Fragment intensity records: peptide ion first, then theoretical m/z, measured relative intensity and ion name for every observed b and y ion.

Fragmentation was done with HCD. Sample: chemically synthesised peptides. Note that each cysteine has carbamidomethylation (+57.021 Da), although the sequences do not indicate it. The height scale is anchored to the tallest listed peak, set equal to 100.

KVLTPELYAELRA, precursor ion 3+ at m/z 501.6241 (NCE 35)
Peak: 228.171 / 1 (b2)
Peak: 246.156 / 4 (y2)
Peak: 270.181 / 2 (b5++)
Peak: 280.164 / 3 (y5++)
Peak: 334.703 / 2 (b6++)
Peak: 341.255 / 6 (b3)
Peak: 359.240 / 41 (y3)
Peak: 361.695 / 7 (y6++)
Peak: 442.302 / 22 (b4)
Peak: 488.283 / 52 (y4)
Peak: 531.285 / 2 (y9++)
Peak: 539.355 / 5 (b5)
Peak: 559.320 / 100 (y5)
Peak: 629.358 / 1 (b11++)
Peak: 668.398 / 50 (b6)
Peak: 722.383 / 61 (y6)
Peak: 781.482 / 31 (b7)
Peak: 835.467 / 12 (y7)
Peak: 944.545 / 3 (b8)
Peak: 964.510 / 2 (y8)

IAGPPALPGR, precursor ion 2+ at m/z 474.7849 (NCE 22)
Peak: 185.128 / 26 (b2)
Peak: 242.150 / 9 (b3)
Peak: 305.687 / 6 (y6++)
Peak: 329.193 / 19 (y3)
Peak: 339.203 / 4 (b4)
Peak: 354.214 / 100 (y7++)
Peak: 382.724 / 96 (y8++)
Peak: 418.243 / 10 (y9++)
Peak: 436.255 / 5 (b5)
Peak: 442.277 / 9 (y4)
Peak: 507.293 / 4 (b6)
Peak: 513.314 / 6 (y5)
Peak: 610.367 / 59 (y6)
Peak: 620.377 / 8 (b7)
Peak: 707.420 / 10 (y7)
Peak: 764.441 / 57 (y8)
Peak: 835.478 / 22 (y9)

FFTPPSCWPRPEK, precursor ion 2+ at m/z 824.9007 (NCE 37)
Peak: 147.113 / 17 (y1)
Peak: 295.144 / 43 (b2)
Peak: 373.208 / 5 (y3)
Peak: 396.192 / 11 (b3)
Peak: 578.782 / 38 (y9++)
Peak: 626.362 / 43 (y5)
Peak: 627.308 / 100 (y10++)
Peak: 812.441 / 19 (y6)
Peak: 972.472 / 24 (y7)
Peak: 1059.504 / 32 (y8)
Peak: 1156.557 / 97 (y9)
Peak: 1253.609 / 76 (y10)
Peak: 1354.657 / 6 (y11)

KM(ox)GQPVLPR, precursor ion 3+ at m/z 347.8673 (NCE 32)
Peak: 136.589 / 2 (y2++)
Peak: 175.119 / 71 (y1)
Peak: 231.112 / 2 (b4++)
Peak: 272.172 / 77 (y2)
Peak: 276.138 / 5 (b2)
Peak: 279.639 / 1 (b5++)
Peak: 291.192 / 6 (y5++)
Peak: 333.159 / 7 (b3)
Peak: 385.256 / 100 (y3)
Peak: 461.218 / 52 (b4)
Peak: 484.324 / 33 (y4)
Peak: 558.270 / 2 (b5)
Peak: 581.377 / 15 (y5)
Peak: 657.339 / 3 (b6)

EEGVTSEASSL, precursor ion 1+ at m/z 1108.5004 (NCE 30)
Peak: 219.134 / 40 (y2)
Peak: 259.092 / 54 (b2)
Peak: 316.114 / 100 (b3)
Peak: 377.203 / 23 (y4)
Peak: 415.182 / 94 (b4)
Peak: 516.230 / 54 (b5)
Peak: 593.278 / 23 (y6)
Peak: 603.262 / 40 (b6)
Peak: 694.325 / 20 (y7)
Peak: 732.305 / 40 (b7)
Peak: 803.342 / 43 (b8)

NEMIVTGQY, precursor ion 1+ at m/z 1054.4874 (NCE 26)
Peak: 244.093 / 27 (b2)
Peak: 310.140 / 6 (y2)
Peak: 367.161 / 6 (y3)
Peak: 375.133 / 83 (b3)
Peak: 468.209 / 18 (y4)
Peak: 488.217 / 100 (b4)
Peak: 567.277 / 31 (y5)
Peak: 587.286 / 45 (b5)
Peak: 680.361 / 8 (y6)
Peak: 688.333 / 24 (b6)
Peak: 745.355 / 6 (b7)
Peak: 811.402 / 4 (y7)
Peak: 873.413 / 11 (b8)

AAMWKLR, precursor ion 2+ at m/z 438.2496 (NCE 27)
Peak: 143.081 / 25 (b2)
Peak: 175.119 / 12 (y1)
Peak: 274.122 / 10 (b3)
Peak: 288.203 / 16 (y2)
Peak: 301.692 / 16 (y4++)
Peak: 367.213 / 99 (y5++)
Peak: 402.731 / 65 (y6++)
Peak: 416.298 / 53 (y3)
Peak: 460.201 / 4 (b4)
Peak: 602.377 / 100 (y4)
Peak: 701.380 / 2 (b6)
Peak: 733.418 / 57 (y5)
Peak: 804.455 / 6 (y6)

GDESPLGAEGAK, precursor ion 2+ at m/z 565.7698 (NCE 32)
Peak: 147.113 / 8 (y1)
Peak: 173.056 / 30 (b2)
Peak: 218.150 / 3 (y2)
Peak: 275.171 / 10 (y3)
Peak: 302.098 / 13 (b3)
Peak: 371.708 / 34 (y8++)
Peak: 389.130 / 6 (b4)
Peak: 404.214 / 7 (y4)
Peak: 415.224 / 5 (y9++)
Peak: 475.251 / 6 (y5)
Peak: 532.273 / 38 (y6)
Peak: 645.357 / 16 (y7)
Peak: 742.409 / 100 (y8)
Peak: 829.441 / 29 (y9)
Peak: 958.484 / 5 (y10)

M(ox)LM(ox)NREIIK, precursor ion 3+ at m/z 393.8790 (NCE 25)
Peak: 147.113 / 39 (y1)
Peak: 260.197 / 11 (y2)
Peak: 261.127 / 5 (b2)
Peak: 329.716 / 3 (y5++)
Peak: 373.281 / 5 (y3)
Peak: 386.737 / 32 (y6++)
Peak: 404.178 / 10 (b6++)
Peak: 460.255 / 100 (y7++)
Peak: 460.720 / 3 (b7++)
Peak: 502.324 / 3 (y4)
Peak: 516.797 / 50 (y8++)
Peak: 807.349 / 5 (b6)
Peak: 920.433 / 6 (b7)

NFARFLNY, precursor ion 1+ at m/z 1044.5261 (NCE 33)
Peak: 262.119 / 91 (b2)
Peak: 296.124 / 18 (y2)
Peak: 333.156 / 48 (b3)
Peak: 409.208 / 4 (y3)
Peak: 489.257 / 100 (b4)
Peak: 556.277 / 6 (y4)
Peak: 636.325 / 24 (b5)
Peak: 712.378 / 18 (y5)
Peak: 749.409 / 28 (b6)
Peak: 783.415 / 18 (y6)
Peak: 863.452 / 76 (b7)
Peak: 930.483 / 4 (y7)

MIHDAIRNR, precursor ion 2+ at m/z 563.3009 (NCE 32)
Peak: 175.119 / 26 (y1)
Peak: 289.162 / 7 (y2)
Peak: 315.196 / 45 (y5++)
Peak: 372.709 / 11 (y6++)
Peak: 382.191 / 31 (b3)
Peak: 441.239 / 100 (y7++)
Peak: 445.263 / 7 (y3)
Peak: 497.218 / 42 (b4)
Peak: 497.781 / 22 (y8++)
Peak: 568.255 / 8 (b5)
Peak: 629.384 / 46 (y5)
Peak: 744.411 / 21 (y6)
Peak: 837.440 / 8 (b7)
Peak: 881.470 / 10 (y7)
Peak: 951.483 / 13 (b8)

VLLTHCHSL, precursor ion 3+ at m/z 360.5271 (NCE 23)
Peak: 110.071 / 6 (H immonium)
Peak: 132.102 / 14 (y1)
Peak: 213.160 / 8 (b2)
Peak: 219.134 / 14 (y2)
Peak: 327.145 / 19 (y5++)
Peak: 356.193 / 3 (y3)
Peak: 377.669 / 31 (y6++)
Peak: 434.211 / 86 (y7++)
Peak: 490.753 / 100 (y8++)
Peak: 516.224 / 8 (y4)
Peak: 653.282 / 19 (y5)
Peak: 754.330 / 32 (y6)
Peak: 867.414 / 4 (y7)

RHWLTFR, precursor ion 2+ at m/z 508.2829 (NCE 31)
Peak: 175.119 / 99 (y1)
Peak: 294.167 / 7 (b2)
Peak: 322.187 / 7 (y2)
Peak: 421.227 / 8 (b6++)
Peak: 423.235 / 11 (y3)
Peak: 430.232 / 42 (y6++)
Peak: 536.319 / 16 (y4)
Peak: 593.331 / 18 (b4)
Peak: 694.378 / 21 (b5)
Peak: 722.398 / 52 (y5)
Peak: 841.447 / 34 (b6)
Peak: 859.457 / 100 (y6)